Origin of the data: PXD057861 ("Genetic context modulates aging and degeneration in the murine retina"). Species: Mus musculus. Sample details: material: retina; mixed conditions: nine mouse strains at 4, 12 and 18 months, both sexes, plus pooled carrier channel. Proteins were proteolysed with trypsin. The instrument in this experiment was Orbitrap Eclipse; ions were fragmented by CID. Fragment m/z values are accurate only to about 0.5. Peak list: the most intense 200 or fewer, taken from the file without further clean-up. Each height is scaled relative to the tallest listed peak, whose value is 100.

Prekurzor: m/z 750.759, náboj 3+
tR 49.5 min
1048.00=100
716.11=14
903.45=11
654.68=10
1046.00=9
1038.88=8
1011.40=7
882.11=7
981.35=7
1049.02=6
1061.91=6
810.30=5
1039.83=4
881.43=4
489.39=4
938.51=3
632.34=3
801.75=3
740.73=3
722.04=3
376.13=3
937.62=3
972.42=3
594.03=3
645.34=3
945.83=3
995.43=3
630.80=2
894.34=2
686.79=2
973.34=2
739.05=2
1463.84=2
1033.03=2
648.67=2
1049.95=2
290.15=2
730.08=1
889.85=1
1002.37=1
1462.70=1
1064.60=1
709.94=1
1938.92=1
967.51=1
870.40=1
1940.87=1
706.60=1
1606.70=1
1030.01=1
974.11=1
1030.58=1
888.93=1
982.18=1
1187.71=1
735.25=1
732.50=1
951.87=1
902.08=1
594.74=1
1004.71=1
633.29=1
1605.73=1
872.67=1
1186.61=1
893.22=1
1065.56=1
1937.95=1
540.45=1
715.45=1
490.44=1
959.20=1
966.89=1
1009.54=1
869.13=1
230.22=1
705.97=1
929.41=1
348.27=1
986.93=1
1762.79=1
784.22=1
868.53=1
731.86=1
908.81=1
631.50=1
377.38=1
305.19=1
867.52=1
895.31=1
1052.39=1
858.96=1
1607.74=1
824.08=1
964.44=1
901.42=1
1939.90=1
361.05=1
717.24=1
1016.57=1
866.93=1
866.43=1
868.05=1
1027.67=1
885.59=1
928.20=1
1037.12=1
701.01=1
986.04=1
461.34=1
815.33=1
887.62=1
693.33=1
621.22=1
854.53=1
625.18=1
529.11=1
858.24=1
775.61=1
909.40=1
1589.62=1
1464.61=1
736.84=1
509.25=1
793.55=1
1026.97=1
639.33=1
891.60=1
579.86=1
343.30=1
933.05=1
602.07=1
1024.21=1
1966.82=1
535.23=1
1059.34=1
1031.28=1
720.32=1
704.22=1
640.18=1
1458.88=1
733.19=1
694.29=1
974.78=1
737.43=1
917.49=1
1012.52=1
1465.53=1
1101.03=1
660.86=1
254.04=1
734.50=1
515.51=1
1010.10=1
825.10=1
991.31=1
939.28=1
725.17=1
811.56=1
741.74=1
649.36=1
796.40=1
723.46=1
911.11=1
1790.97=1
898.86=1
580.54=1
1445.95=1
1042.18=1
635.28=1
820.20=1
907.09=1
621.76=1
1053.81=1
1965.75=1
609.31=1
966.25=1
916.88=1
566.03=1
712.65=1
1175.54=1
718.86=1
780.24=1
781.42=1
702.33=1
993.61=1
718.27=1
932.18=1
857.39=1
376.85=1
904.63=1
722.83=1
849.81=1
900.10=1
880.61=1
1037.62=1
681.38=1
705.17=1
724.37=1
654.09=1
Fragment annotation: 632.34 is y7 | 881.43 is y14^2+ | 376.13 is b1 | 489.39 is b2 | 594.03 is b8^2+ | 810.30 is b9^2+ | 945.83 is b12^2+ | 630.80 is b12^3+ | 981.35 is b13^2+ | 654.68 is b13^3+ | 686.79 is b14^3+ | 716.11 is b15^3+ | 490.44 is b2 M+1 | 633.29 is y7 M+1
Possible identities:
#1 [TMTpro]-AIPVSREEK[TMTpro]PSSAPSS | high
PTMs: a TMTpro tag on the N-terminus and a TMTpro tag on K9
Calculated monoisotopic mass: 2249.2513 Da
Matched intensity: 18%
Source protein: Alpha-crystallin A chain (Cryaa, P24622)
Species: Mus musculus